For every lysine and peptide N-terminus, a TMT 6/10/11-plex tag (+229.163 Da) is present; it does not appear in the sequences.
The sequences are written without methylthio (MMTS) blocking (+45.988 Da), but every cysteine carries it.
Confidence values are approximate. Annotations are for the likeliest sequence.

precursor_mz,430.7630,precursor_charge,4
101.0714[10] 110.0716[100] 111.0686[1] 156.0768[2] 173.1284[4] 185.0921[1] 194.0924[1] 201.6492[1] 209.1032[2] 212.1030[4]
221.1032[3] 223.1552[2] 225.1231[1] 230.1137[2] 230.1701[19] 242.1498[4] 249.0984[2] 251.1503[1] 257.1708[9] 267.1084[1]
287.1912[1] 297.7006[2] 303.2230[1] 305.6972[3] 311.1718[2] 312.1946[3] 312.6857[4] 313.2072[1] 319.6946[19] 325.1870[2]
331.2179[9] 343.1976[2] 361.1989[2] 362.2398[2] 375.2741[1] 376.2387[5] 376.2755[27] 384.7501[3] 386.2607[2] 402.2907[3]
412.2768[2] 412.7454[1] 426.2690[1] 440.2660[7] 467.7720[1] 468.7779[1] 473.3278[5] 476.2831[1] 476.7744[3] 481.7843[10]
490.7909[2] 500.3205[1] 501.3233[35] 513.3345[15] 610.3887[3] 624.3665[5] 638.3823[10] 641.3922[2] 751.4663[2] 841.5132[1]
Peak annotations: y1 +K 376.28, y2 +H 513.33, y2^2 257.17, y3 +Q 641.39, y5 +TV 841.51, b1 +T 331.22, b3 +VA 501.32, b4 +H 638.38, b4^2 319.69, b5 +I 751.47, b5^2 376.24, b6^2 +Q 440.27, b7^2 +T 490.79, y3-17 624.37, y3-17^2 312.69, y5-17^2 412.75, y6-18^2 476.28, y6-17^2 476.77, b2-18 412.28, b7-18^2 481.78, a1 303.22, a2 402.29, a3 473.33, a4 610.39, int(AH) 209.10, int(QT-18) 212.10, int(HI-28) 223.16, int(QT) 230.11, int(IQ) 242.15, int(HI) 251.15, int(IQT-18) 325.19, int(IQT) 343.20, Q immonium 101.07, H immonium 110.07, intact tag 230.17
Call: TVAHIQTVQHK
Confidence: firm
Other candidates: none
Formula: C71[13C]8H132N20[15N]2O20 | Calculated monoisotopic mass: 1719.0197 Da | Precursor mass error: +1.8 ppm | Explained intensity: 88% | Cleavages seen: 9 of 10 | Measured neutral mass: 1719.023 Da | Order taken from the database: V2-A3

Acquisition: The origin of the sample is Oryctolagus cuniculus. Recorded for this sample: strain: New Zealand White; material: left ventricular myocardium; tmt channels: daunorubicin-treated and saline control, 3 animals each. For digestion, trypsin was used. The peptide ions were fragmented by HCD; the mass spectrometer was Q Exactive.